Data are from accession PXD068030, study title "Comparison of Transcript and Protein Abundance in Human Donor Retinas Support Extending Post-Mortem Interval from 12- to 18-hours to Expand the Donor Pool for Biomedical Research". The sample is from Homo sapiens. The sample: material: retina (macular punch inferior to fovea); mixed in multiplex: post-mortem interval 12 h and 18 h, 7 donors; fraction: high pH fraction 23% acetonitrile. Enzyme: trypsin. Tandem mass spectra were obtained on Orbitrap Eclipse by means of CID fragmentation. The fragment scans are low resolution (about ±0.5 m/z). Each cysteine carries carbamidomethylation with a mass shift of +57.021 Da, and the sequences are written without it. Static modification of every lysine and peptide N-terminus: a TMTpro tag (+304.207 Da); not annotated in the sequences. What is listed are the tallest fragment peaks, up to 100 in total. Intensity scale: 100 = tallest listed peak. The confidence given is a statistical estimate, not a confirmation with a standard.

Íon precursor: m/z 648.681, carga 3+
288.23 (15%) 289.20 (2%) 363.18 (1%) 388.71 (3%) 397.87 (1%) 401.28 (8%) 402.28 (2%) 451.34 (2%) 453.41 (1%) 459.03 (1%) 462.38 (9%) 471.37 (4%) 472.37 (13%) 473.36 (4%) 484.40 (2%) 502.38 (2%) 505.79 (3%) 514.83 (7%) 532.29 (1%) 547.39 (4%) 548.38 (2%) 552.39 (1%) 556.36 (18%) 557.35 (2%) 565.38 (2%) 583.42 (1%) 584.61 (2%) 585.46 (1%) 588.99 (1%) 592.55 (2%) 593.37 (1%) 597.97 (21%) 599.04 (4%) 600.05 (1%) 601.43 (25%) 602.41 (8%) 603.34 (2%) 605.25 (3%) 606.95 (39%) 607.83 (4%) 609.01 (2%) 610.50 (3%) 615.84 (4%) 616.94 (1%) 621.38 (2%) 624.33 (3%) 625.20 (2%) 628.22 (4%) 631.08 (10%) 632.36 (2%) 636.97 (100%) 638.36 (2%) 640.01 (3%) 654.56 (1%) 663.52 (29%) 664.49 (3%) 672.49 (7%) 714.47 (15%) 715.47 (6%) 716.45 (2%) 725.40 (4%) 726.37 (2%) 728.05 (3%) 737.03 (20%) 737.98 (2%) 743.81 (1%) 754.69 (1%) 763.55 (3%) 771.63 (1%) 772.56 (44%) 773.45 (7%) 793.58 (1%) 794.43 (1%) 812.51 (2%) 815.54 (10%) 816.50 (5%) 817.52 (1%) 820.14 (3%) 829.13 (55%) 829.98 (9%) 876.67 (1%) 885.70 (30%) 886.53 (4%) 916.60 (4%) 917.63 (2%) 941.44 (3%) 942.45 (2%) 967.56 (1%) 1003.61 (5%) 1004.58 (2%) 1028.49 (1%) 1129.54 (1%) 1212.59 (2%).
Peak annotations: 288.23 = y2 +LR, 401.28 = y3 +L, 472.37 = y4 +A, 601.43 = y5 +E, 714.47 = y6 +L, 815.54 = y7 +T, 916.60 = y8 +T, 1003.61 = y9 +S, 610.50 = y11++ +SE, 624.33 = b3 +DGF, 725.40 = b4 +T, 941.44 = b6 +SE, 514.83 = b7++ +S, 615.84 = b9++ +TT, 672.49 = b10++ +L, 737.03 = b11++ +E, 772.56 = b12++ +A, 829.13 = b13++ +L, 885.70 = b14++ +L, 505.79 = b7-H2O++, 556.36 = b8-H2O++, 606.95 = b9-H2O++, 663.52 = b10-H2O++, 402.28 = y3 isotope, 473.36 = y4 isotope, 602.41 = y5 isotope, 625.20 = b3 isotope, 715.47 = y6 isotope, 726.37 = b4 isotope, 816.50 = y7 isotope, 917.63 = y8 isotope, 942.45 = b6 isotope, 1004.58 = y9 isotope
Peptide matches:
  DGFTSESTTLEALLR (0.90)
Elemental formula: C78[13C]7H139N19[15N]2O30; Theoretical neutral mass: 1943.0172 Da; Explained intensity: 60%; Backbone bonds with an ion: 11 of 14; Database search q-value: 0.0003; From protein: Zinc finger protein DPF3 (DPF3, Q92784); Location: 109-123; Precursor neutral mass: 1943.021 Da; Order not fixed by the main ion series: D1-F3, S5-E6